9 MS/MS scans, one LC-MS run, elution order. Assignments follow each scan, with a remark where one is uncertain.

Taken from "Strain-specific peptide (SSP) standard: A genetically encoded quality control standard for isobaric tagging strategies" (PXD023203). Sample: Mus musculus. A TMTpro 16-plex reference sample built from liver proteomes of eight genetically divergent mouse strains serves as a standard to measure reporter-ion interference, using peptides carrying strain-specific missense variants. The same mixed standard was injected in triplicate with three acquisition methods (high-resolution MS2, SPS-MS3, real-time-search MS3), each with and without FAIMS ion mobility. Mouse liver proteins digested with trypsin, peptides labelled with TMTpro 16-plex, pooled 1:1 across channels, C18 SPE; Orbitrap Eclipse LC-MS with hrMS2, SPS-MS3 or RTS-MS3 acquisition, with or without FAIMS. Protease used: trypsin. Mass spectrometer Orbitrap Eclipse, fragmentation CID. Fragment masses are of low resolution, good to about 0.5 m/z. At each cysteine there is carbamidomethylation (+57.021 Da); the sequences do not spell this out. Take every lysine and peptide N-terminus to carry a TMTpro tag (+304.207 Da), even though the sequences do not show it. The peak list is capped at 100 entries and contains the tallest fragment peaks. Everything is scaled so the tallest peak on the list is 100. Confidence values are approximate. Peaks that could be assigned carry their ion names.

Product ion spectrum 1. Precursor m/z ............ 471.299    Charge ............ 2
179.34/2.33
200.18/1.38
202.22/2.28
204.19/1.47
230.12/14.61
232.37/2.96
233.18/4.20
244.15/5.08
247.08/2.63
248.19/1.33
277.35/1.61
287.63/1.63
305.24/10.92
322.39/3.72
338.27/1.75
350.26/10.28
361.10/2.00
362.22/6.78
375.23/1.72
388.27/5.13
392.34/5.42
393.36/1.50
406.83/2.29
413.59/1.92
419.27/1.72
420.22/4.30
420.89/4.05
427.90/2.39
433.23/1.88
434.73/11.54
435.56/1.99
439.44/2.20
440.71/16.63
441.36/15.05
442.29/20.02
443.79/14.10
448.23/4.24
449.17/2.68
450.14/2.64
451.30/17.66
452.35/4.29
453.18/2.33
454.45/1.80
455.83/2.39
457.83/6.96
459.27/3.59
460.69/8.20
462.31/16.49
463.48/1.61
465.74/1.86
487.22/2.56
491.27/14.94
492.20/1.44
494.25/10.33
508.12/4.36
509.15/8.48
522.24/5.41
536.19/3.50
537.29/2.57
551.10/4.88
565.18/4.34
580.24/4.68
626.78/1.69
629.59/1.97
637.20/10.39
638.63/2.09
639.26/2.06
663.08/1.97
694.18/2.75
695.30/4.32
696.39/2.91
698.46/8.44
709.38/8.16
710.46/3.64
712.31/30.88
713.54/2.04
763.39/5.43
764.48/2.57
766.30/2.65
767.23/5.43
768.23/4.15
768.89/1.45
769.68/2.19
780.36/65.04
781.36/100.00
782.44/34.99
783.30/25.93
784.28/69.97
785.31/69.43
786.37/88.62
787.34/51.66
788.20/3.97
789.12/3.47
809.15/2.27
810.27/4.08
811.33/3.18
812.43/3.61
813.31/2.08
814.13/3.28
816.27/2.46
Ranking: no reliable match

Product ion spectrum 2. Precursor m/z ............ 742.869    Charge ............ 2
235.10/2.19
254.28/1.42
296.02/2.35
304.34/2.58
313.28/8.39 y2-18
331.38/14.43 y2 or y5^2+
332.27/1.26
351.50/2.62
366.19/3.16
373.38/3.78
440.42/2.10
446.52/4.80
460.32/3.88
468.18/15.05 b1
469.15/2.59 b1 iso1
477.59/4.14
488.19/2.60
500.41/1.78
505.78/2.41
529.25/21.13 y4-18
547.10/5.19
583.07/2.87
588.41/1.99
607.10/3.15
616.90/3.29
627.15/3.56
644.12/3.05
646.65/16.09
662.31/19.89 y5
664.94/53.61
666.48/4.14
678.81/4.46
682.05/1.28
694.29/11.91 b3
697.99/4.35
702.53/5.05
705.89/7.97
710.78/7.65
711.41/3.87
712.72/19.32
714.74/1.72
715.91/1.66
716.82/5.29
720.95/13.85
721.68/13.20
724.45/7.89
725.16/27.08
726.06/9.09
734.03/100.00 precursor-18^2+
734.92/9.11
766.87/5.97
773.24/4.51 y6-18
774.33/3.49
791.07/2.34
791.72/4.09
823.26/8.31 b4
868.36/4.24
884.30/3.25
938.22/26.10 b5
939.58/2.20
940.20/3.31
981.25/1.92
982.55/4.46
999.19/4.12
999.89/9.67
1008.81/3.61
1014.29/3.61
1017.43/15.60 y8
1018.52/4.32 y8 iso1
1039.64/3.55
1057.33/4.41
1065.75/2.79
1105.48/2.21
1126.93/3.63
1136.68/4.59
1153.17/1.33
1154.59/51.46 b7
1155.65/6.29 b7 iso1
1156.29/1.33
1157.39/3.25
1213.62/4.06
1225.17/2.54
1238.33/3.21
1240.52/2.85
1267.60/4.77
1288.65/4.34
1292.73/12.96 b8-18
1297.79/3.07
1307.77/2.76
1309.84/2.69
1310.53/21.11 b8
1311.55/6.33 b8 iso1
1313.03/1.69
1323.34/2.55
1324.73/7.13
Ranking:
* YPEEDTDRR	secure, 99%

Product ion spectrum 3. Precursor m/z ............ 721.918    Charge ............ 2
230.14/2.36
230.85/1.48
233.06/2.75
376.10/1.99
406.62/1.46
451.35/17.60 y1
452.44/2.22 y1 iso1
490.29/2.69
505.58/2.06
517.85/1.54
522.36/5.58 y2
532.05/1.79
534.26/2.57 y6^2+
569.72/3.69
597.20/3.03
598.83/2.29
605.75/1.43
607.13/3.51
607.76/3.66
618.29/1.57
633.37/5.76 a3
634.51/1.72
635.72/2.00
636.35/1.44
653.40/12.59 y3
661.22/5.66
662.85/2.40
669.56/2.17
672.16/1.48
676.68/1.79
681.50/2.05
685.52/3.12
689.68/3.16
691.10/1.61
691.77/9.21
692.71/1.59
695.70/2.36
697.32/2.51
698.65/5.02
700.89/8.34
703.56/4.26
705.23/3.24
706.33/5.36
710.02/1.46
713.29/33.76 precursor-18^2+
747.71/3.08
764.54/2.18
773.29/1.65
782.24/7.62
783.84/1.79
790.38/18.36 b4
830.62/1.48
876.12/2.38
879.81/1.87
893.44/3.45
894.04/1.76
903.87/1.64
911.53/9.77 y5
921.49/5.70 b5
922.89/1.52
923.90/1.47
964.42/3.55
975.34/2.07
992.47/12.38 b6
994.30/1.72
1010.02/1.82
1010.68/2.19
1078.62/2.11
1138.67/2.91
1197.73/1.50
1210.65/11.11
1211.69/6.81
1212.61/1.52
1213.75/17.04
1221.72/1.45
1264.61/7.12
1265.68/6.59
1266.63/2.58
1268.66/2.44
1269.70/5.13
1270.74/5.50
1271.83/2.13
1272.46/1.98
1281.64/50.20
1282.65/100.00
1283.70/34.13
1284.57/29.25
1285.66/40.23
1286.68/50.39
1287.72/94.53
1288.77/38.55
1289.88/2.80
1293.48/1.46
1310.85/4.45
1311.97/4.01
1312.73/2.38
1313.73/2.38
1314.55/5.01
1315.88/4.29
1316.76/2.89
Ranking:
* AREEMAK	probable, 90%

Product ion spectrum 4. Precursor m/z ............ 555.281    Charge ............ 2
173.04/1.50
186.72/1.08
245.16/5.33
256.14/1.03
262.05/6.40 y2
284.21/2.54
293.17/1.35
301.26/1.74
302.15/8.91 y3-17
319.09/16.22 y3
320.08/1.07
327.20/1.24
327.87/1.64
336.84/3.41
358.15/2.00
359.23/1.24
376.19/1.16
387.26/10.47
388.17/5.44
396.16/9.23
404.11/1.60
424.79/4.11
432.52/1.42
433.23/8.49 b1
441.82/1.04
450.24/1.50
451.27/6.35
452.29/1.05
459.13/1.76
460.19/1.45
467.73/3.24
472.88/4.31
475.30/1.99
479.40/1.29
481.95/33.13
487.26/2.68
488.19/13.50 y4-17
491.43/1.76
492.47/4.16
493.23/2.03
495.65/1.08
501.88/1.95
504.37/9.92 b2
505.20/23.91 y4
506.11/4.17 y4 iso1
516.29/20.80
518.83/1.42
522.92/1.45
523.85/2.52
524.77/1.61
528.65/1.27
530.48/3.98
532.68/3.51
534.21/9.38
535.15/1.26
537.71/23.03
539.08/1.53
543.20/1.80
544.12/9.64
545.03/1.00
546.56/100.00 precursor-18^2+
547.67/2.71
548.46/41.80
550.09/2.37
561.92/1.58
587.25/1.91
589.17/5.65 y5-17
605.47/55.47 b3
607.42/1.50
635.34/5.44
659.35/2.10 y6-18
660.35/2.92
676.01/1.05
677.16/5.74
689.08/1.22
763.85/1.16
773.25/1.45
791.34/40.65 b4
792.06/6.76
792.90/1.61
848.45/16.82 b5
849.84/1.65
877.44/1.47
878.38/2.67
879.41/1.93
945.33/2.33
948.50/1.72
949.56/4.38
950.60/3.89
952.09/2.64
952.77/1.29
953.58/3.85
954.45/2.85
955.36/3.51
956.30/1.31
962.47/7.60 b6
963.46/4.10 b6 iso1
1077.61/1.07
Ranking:
* QATWGNE	probable, 95%

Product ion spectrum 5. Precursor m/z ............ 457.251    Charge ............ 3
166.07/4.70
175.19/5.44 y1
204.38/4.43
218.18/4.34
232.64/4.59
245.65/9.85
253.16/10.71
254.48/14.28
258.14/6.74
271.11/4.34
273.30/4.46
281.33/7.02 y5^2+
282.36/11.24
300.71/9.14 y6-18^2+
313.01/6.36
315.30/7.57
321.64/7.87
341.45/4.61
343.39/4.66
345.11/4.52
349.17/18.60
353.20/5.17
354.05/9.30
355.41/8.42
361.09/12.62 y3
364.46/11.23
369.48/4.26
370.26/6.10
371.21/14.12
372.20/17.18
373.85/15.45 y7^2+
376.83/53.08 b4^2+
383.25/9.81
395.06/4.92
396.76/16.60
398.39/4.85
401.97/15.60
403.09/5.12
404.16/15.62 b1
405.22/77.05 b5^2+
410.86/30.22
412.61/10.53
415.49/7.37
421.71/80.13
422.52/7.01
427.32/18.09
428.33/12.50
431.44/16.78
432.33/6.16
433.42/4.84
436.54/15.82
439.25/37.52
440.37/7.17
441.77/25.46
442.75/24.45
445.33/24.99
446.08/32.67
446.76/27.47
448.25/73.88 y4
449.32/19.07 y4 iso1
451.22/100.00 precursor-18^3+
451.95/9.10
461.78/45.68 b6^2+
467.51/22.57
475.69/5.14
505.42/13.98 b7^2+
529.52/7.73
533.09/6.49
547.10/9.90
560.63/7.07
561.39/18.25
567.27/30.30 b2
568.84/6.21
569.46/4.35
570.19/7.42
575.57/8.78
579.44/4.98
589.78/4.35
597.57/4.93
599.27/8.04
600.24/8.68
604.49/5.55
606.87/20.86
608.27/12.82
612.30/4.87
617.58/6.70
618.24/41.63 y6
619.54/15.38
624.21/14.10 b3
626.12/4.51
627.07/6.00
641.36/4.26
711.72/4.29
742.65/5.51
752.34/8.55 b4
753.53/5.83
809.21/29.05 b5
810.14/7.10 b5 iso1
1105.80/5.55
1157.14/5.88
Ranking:
* VYGQGLSEGR	secure, 99%

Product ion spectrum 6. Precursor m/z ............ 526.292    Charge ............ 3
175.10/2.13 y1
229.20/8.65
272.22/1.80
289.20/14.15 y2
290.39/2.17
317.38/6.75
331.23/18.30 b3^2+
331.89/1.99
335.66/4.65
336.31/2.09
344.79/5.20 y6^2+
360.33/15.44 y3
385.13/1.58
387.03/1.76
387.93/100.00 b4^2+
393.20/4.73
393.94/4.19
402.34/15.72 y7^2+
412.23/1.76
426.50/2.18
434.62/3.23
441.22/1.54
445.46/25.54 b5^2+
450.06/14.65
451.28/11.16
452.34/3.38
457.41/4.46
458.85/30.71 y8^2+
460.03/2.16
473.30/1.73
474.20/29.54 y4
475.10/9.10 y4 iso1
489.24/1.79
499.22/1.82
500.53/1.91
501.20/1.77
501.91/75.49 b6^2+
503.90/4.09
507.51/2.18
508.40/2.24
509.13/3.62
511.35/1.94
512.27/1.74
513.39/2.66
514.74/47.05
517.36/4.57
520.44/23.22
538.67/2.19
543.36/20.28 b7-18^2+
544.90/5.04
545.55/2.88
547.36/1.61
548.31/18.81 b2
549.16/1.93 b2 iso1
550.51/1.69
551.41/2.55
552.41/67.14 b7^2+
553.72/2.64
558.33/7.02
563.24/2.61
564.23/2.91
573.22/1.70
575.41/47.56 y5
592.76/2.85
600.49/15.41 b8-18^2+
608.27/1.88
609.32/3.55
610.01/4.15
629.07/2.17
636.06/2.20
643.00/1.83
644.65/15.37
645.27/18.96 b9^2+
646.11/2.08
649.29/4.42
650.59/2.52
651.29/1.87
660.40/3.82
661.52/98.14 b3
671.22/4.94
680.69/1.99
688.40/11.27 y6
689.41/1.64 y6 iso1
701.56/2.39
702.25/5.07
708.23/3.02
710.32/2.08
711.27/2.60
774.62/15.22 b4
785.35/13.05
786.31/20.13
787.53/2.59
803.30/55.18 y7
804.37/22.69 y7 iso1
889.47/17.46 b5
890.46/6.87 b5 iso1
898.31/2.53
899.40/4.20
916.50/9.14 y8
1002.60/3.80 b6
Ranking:
* ENIIDLTNANR	secure, 99%

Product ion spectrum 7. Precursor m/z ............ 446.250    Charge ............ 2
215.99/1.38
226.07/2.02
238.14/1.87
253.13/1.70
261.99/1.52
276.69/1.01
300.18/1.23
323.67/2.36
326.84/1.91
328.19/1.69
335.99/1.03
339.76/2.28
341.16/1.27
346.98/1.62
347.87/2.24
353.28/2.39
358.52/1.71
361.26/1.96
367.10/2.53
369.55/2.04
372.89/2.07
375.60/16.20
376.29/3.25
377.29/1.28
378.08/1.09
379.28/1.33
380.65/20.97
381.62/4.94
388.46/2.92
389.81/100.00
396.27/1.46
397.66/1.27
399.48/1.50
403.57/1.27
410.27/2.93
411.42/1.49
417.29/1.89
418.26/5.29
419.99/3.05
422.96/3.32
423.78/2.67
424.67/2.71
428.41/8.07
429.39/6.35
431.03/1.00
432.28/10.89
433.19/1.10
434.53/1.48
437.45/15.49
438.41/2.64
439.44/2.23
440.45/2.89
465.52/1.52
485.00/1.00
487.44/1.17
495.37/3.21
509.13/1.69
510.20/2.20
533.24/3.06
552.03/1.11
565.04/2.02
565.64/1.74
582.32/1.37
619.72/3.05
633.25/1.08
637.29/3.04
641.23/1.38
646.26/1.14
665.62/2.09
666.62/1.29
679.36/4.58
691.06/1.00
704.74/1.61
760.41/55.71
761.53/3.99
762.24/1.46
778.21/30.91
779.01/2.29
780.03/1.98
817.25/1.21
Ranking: unknown

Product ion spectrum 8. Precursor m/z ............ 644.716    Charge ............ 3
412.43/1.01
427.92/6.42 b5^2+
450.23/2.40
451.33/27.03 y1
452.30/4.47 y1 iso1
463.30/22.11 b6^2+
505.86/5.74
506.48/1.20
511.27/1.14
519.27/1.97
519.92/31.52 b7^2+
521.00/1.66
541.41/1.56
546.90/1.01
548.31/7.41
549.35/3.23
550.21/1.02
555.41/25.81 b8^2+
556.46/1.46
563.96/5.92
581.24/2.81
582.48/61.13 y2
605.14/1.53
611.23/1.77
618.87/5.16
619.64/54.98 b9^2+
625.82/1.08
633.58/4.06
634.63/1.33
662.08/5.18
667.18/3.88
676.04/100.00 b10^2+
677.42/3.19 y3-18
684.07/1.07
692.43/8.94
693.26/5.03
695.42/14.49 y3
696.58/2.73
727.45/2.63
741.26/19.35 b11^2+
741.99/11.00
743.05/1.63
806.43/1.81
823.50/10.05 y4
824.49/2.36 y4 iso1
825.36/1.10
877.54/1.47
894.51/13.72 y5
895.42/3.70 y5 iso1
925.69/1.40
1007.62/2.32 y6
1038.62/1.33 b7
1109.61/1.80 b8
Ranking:
* VHANQAIAQLMK	secure, 99%

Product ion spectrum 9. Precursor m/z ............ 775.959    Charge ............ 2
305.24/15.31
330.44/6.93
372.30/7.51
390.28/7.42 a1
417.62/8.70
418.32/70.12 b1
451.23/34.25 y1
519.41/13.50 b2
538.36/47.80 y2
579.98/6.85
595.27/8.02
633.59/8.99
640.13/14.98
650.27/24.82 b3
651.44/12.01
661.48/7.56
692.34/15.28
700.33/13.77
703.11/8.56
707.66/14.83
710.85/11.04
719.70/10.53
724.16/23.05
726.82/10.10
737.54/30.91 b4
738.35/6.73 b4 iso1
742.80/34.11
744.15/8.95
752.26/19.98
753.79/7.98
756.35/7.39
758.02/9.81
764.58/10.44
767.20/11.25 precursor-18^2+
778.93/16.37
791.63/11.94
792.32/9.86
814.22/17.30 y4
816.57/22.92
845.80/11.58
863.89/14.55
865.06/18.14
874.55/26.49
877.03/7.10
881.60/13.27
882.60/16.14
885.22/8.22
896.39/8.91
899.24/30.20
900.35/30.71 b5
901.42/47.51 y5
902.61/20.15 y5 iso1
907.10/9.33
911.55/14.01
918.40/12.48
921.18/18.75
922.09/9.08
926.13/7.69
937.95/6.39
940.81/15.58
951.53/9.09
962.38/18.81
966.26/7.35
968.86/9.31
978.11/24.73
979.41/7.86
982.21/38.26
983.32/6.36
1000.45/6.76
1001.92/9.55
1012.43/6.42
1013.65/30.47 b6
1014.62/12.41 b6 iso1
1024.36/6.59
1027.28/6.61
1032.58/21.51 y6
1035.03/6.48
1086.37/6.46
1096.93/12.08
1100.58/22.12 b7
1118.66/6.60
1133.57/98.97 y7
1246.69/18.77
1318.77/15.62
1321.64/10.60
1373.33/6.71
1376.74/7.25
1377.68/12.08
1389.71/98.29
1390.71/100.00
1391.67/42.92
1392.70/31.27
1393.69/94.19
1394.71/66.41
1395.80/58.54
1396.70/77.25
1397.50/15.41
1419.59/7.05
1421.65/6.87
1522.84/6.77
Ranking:
* LTMSYLSK	secure, 99%